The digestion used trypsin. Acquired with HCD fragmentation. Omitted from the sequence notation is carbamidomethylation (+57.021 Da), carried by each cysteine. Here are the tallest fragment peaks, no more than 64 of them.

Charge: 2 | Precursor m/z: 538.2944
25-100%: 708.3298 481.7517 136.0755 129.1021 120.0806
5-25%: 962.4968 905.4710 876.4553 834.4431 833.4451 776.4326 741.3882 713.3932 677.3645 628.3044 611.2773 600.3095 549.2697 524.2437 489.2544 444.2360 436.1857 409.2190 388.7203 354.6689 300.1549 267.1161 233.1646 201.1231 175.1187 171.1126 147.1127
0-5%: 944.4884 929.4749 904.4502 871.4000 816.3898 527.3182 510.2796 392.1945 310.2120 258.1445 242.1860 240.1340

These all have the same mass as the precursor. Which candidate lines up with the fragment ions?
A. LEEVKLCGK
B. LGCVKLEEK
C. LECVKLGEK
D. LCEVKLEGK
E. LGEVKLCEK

Result: E, LGEVKLCEK.

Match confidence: 99%
Peak annotations: 129.1021 (y1-H2O) | 147.1127 (y1) | 171.1126 (b2) | 258.1445 (y2-H2O) | 300.1549 (b3) | 388.7203 (y6(2+)) | 436.1857 (y3) | 444.2360 (y7-H2O(2+)) | 481.7517 (y8(2+)) | 527.3182 (b5) | 549.2697 (y4) | 677.3645 (y5) | 776.4326 (y6) | 905.4710 (y7) | 929.4749 (b8) | 944.4884 (y8-H2O) | 962.4968 (y8)